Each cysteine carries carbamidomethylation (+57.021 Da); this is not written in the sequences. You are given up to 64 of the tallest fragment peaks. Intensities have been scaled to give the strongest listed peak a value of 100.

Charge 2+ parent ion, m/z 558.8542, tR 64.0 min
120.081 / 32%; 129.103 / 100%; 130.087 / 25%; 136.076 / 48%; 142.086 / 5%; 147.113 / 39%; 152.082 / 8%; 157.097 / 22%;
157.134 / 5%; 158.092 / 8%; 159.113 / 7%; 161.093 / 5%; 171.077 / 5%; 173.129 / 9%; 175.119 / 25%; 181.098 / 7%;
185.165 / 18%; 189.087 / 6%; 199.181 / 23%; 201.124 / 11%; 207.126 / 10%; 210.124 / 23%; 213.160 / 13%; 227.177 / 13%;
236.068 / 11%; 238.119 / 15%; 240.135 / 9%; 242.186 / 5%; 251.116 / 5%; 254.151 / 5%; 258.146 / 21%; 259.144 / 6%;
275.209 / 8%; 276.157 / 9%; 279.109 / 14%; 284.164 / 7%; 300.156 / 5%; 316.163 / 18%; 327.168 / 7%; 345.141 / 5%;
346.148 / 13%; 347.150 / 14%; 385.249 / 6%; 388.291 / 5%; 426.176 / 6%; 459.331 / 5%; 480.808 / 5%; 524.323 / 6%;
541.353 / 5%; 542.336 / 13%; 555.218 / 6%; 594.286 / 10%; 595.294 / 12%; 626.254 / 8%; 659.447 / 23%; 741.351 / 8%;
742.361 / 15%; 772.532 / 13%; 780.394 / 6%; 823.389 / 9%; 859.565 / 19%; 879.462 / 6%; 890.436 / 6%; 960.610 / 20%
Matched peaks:
147.11  y1
275.21  y2
388.29  y3
459.33  y4
659.45  y6
772.53  y7
859.57  y8
960.61  y9
480.81  y9(2+)
157.10  b2
258.15  b3
130.09  y1-NH3
240.14  b3-H2O
327.17  b4-H2O
129.10  a2
385.25  internal LVTA
ID: GVTSLVTALKK (99%)
PTMs: none
Calculated monoisotopic mass: 1115.6914 Da
Precursor mass error: +2.2 ppm
Explained intensity: 38%
Neutral mass: 1115.694 Da
Residues whose order the peaks leave open: G1-V2, V6-T7

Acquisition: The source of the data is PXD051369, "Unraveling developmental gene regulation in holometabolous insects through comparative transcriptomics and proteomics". organism=Bombyx mori. Cleaved with trypsin. Instrument: Orbitrap Exploris 480; fragmentation: HCD.